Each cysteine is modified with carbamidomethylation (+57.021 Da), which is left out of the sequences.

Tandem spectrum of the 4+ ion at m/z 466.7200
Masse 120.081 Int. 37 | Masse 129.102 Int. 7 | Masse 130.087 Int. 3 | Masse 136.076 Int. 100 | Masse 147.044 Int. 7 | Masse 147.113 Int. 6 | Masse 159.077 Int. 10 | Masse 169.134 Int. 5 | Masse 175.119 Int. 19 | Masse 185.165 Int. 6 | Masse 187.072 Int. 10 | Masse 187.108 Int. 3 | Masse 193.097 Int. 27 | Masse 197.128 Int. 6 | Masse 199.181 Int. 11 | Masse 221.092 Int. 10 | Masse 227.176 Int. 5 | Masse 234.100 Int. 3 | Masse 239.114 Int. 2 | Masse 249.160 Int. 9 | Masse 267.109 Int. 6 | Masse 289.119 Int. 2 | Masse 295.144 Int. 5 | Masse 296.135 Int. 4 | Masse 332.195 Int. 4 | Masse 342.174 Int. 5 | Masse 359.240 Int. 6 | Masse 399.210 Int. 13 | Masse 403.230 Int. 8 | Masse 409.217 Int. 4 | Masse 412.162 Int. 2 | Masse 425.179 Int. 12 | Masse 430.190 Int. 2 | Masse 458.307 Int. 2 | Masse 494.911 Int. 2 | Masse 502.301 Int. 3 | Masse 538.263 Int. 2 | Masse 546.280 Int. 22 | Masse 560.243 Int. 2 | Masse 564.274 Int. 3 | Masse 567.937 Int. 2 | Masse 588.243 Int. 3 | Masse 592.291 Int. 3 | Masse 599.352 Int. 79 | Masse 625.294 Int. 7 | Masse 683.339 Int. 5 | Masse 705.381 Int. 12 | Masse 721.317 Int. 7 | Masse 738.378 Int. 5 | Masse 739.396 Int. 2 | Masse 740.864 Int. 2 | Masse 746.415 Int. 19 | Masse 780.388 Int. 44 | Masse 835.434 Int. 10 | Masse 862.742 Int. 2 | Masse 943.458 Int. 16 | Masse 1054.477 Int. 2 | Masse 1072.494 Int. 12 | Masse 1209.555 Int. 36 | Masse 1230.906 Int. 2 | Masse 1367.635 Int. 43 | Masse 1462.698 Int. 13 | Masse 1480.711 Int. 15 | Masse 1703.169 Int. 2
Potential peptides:
  YGYIGTHEYPHFSHR (0.99)
Modifications: none; Molecular formula: C87H114N24O23; Calculated monoisotopic mass: 1862.8489 Da; Precursor mass error: +1.1 ppm; Source protein: 2'-5'-oligoadenylate synthase 1 (OAS1, P00973); Taxon: Homo sapiens; Precursor neutral mass: 1862.851 Da; Order taken from the database: Y1-G2, G5-T6, S13-H14
Peak labels:
immonium Y: 136.076
y6: 780.388
y11: 1367.635
immonium F: 120.081
y9: 1209.555
a2: 193.097
y4: 546.280
y1: 175.119
y7: 943.458
y12: 1480.711
y3: 399.210
y12-H2O: 1462.698
y8: 1072.494
int. GTHE: 425.179
b2: 221.092
int. GT: 159.077
int. HE: 267.109
y5 2+: 342.174
y5: 683.339
int. GTH: 296.135
int. IGTH: 409.217
y8-H2O: 1054.477
int. TH: 239.114
y12 2+: 740.864

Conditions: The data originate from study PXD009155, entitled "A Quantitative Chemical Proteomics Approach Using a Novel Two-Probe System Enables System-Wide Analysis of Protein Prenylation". Species in the dataset: Homo sapiens and Mus musculus. The enzyme used for digestion was trypsin. Spectra were acquired on Q Exactive.